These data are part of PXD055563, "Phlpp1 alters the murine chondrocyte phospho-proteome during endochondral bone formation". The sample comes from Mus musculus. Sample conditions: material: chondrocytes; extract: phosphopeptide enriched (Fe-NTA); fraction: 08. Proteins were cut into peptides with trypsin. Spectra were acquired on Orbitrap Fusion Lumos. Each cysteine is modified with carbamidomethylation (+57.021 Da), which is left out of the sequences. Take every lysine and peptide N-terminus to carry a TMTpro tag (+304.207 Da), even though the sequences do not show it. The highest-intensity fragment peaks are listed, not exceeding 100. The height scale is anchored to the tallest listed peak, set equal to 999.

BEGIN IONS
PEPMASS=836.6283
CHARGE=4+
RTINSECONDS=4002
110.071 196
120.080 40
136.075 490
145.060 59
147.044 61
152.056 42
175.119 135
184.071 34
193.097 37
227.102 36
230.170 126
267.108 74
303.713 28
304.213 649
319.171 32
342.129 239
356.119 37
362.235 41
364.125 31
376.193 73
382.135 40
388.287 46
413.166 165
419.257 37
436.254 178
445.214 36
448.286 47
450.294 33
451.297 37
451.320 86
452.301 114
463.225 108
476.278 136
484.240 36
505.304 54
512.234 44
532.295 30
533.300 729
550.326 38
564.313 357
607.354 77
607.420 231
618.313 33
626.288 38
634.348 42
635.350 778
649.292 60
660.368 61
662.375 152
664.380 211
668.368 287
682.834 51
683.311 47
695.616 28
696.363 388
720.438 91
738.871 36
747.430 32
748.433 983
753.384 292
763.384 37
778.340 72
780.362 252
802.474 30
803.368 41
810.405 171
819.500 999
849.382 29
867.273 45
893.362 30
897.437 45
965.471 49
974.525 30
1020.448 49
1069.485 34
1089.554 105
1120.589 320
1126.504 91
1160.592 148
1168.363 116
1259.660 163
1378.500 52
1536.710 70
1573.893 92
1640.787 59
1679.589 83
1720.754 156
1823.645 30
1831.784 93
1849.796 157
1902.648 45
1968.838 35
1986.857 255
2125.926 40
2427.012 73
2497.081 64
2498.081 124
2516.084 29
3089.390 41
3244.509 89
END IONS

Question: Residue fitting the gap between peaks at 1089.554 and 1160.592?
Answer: The residue mass of alanine (A) is 71.037, which matches the gap of 71.038.

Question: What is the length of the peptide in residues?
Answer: 24 residues in total.

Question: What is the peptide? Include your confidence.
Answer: MQAIPEDAVHEDS(ph)GDEDGEDPDKR - very strong, 99%

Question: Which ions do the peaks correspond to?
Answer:
imm(H)	110.071
y(1)	175.119
int. PE	227.102
int. HE	267.108
y(2)²⁺	304.213
int. PED	342.129
int. HED-H2O	364.125
int. HED	382.135
int. PEDA	413.166
b(1)	436.254
int. PEDAV	512.234
b(2)	564.313
a(3)	607.354
y(2)	607.420
y(8)²⁺	618.313
b(3)	635.350
int. PEDAVH	649.292
y(9)²⁺	682.834
y(15)³⁺	695.616
a(4)	720.438
b(4)	748.433
b(11)²⁺	763.384
y(4)-NH3	802.474
y(12)-H3PO4²⁺	803.368
y(4)	819.500
b(6)	974.525
b(7)	1089.554
y(7)	1120.589
b(8)	1160.592
b(9)	1259.660
y(11)	1536.710
b(12)	1640.787
y(13)-H3PO4	1720.754
y(14)-H3PO4	1849.796
y(15)-H3PO4	1986.857
b(17)-H3PO4	2125.926
b(20)-H3PO4	2427.012
y(20)-H3PO4	2498.081

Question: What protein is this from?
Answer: Histone deacetylase 2 (Hdac2, P70288), residues 382 to 405.

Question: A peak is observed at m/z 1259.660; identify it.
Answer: At m/z 1259.660: b(9), corresponding to the first 9 residues (MQAIPEDAV), charge 1+.

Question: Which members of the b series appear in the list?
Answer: b1, b2, b3, b4, b6, b7, b8, b9, b11 and b12.

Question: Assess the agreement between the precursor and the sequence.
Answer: Calculation gives m/z 836.6284, hence an error of -0.1 ppm.